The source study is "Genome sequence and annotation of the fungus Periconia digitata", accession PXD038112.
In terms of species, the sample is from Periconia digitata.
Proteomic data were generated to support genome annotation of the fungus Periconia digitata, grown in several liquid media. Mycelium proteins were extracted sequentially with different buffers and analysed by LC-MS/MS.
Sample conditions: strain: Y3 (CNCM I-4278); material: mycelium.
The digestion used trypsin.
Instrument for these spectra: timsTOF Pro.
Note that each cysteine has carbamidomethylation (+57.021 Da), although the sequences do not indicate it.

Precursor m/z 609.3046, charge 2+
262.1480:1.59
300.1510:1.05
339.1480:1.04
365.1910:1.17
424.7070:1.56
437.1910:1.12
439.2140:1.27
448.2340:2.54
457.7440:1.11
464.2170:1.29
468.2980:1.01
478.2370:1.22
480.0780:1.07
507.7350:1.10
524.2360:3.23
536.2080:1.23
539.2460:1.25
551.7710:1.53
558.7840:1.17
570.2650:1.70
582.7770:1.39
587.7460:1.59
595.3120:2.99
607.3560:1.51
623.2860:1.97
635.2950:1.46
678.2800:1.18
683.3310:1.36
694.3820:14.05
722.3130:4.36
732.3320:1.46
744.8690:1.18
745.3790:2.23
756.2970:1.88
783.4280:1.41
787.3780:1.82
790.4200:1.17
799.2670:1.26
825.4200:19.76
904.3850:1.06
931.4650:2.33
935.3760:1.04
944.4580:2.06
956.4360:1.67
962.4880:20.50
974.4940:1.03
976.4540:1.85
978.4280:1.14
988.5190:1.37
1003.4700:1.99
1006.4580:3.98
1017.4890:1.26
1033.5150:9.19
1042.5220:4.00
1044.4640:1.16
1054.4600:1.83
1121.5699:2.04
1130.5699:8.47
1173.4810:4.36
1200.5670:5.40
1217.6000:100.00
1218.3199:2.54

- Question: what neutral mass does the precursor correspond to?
  Using (m/z − 1.00728) × 2, the mass is 1216.595 Da.

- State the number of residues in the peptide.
  11 residues in total.

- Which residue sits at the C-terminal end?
  Arginine (R)

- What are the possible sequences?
  * SPAHMVFVSSR: 99%

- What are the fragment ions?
  262.1480 = y2; 437.1910 = internal-PAHM; 595.3120 = y5; 623.2860 = b6; 683.3310 = internal-PAHMVF; 694.3820 = y6; 825.4200 = y7; 944.4580 = y8-18; 962.4880 = y8; 1033.5150 = y9; 1130.5699 = y10; 1217.6000 = prec

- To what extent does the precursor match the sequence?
  Calculated m/z: 609.3084; error: -6.3 ppm.

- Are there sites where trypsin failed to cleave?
  It has none.